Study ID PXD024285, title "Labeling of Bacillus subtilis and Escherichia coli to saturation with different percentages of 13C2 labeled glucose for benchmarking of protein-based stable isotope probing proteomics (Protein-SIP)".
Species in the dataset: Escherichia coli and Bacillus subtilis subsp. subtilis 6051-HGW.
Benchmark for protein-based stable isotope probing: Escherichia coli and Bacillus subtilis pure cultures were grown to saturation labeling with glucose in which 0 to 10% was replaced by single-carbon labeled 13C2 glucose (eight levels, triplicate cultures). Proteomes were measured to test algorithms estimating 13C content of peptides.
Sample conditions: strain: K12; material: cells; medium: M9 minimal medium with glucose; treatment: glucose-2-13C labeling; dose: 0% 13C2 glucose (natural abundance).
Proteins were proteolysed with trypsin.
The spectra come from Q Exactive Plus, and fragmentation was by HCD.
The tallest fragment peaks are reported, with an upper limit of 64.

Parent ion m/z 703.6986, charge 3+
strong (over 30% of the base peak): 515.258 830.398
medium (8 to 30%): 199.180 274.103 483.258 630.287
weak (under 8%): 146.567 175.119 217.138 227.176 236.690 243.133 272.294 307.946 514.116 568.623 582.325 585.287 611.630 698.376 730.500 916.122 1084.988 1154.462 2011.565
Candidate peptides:
1) ILGGDLEPTLGNVSLDPNER 0.90
Monoisotopic mass: 2108.0750 Da | Error: -0.5 ppm | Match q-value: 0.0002 | Protein: Probable ATP-binding protein YbiT (ybiT, P0A9U5) | Protein positions: 46-65 | Organism: Escherichia coli | Order not shown by the fragments: G3-E7, P8-V13, S14-L15, P17-E19
Identified fragments:
515.26,y4+
830.40,y7+
199.18,a2+
630.29,y5+
483.26,internal-PTLGN
175.12,y1+
227.18,b2+
698.38,b7+
243.13,internal-LE
582.33,internal-PTLGNV